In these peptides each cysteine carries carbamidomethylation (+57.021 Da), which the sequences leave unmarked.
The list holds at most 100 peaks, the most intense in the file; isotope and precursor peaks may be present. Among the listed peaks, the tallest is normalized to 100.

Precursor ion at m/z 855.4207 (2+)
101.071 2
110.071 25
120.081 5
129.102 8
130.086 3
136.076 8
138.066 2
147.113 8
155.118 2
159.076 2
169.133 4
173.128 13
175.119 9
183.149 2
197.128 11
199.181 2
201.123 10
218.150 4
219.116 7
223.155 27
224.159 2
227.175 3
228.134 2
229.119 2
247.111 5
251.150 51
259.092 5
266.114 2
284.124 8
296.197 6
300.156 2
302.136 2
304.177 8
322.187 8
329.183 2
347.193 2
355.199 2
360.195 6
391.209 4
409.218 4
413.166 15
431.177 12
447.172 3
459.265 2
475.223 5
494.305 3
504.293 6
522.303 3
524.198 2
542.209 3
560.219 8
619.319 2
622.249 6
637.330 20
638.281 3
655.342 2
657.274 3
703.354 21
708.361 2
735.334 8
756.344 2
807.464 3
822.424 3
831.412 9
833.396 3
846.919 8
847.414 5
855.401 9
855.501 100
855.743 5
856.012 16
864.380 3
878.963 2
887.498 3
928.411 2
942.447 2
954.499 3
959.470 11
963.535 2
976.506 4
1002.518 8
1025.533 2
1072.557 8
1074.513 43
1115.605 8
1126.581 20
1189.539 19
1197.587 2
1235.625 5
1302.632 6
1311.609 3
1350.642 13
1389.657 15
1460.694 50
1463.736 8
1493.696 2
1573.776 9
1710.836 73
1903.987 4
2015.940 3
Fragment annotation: y1 +R 175.119, y6 703.354, y7 +Q 831.412, y8 +Q 959.470, y9 +L 1072.557, y10 +Y 1235.625, y11 +D 1350.642, y12 +L 1463.736, b2 +M[Oxidation]V 247.111, b3 +L 360.195, b4 +D 475.223, b5 +Y 638.281, y8-NH3 942.447, b3-CH4SO 296.197, a2 219.116, imm Q 101.071, imm Y 136.076
Best match: M[Oxidation]VLDYLQQPSCLAR
Confidence: firm, 99%
Molecular formula: C73H120N20O23S2; Share of listed intensity explained: 14%; Bonds covered: 8 of 13; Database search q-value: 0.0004; Order not shown by the fragments: M1-V2, P9-A13

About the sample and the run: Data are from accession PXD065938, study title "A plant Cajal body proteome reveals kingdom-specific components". Species sampled: Nicotiana benthamiana. Peptides were produced with trypsin as the protease. Fragments with a clear isotope pattern were recalculated as singly charged ions.